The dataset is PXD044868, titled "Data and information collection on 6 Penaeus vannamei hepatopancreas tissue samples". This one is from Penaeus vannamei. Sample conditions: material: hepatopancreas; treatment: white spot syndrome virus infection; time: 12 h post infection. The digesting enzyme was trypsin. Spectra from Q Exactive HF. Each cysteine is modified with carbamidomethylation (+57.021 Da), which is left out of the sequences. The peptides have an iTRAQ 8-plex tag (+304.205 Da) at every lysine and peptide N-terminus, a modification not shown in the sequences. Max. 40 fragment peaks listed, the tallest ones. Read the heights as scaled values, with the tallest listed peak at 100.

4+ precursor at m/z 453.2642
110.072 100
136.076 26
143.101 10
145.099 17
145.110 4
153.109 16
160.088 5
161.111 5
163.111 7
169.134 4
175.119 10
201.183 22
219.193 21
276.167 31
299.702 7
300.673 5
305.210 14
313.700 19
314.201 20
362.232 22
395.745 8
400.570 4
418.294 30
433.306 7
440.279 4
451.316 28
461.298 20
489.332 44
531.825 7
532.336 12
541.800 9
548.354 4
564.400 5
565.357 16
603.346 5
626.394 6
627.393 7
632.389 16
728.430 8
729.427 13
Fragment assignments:
451.316 y1
564.400 y2
541.800 y6(2+)
362.232 b1
461.298 b2
532.336 b3
433.306 a2
110.072 Imm-H
305.210 cleaved tag
Suggested sequence: GVAPVHEDHLK - 99%
Error: -4.5 ppm; Bonds covered: 6 of 10; Termini: one end was not made by the enzyme